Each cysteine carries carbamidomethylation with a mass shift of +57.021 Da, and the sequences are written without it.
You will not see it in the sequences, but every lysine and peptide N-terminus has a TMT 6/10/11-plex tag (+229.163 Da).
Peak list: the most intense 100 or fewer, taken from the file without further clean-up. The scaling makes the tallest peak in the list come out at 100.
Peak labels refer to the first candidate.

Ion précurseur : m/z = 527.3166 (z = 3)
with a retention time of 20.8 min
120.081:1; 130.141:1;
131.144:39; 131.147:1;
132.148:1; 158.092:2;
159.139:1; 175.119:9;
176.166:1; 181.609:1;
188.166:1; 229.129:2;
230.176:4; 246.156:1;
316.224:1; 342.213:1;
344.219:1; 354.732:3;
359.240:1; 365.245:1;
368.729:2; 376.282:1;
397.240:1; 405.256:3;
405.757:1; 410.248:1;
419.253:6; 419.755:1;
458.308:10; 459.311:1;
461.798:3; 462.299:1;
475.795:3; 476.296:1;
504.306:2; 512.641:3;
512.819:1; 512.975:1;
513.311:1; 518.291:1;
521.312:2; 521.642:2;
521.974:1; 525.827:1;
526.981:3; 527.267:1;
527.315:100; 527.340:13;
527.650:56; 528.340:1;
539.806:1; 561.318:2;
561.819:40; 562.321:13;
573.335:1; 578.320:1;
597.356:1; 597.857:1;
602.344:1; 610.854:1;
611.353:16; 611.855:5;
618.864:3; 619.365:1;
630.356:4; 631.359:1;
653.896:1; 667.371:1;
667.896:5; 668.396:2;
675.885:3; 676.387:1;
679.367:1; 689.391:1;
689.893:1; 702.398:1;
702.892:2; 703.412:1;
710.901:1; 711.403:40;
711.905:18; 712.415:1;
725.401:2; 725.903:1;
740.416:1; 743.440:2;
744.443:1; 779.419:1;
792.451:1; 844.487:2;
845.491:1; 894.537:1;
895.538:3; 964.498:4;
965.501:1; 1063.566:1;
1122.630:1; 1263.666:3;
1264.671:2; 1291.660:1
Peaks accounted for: 527.315 [prec 3+], 527.650 [prec 3+ M+1], 561.819 [b7 2+], 131.144 [tag reporter], 611.353 [b8 2+], 562.321 [b7 2+ M+1], 458.308 [y4], 175.119 [y1], 611.855 [b8 2+ M+1], 667.896 [b9 2+], 521.642 [prec-NH3 3+], 229.129 [y2-NH3], 668.396 [b9 2+ M+1], 521.312 [prec-H2O 3+], 158.092 [y1-NH3], 703.412 [b10 2+], 130.141 [tag reporter], 344.219 [y6-NH3 2+], 459.311 [y4 M+1], 132.148 [tag reporter M+1], 521.974 [prec-NH3 3+ M+1], 246.156 [y2], 1122.630 [b7], 342.213 [y3-NH3], 131.147 [tag reporter], 359.240 [y3], 602.344 [b8-H2O 2+], 120.081 [Imm-F]
Suggested sequence: QNFTRFVVLAR
Confidence: 90%
Modifications: only the fixed ones
Elemental formula: C70[13C]4H119N20[15N]O17
Explained intensity: 65%
Bond coverage: 4 of 10
Protein match: Bifunctional chorismate mutase/prephenate dehydratase (pheA, P0A9J9)
Location: 275-285
Precursor neutral mass: 1578.928 Da

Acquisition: In terms of species, the sample is from Escherichia coli. Conditions of this sample: strain: DH5-alpha; material: cell lysate digest; medium: LB broth. The peptides come from proteins digested with trypsin. Mass spectrometer: Orbitrap Fusion. Fragmentation method: HCD.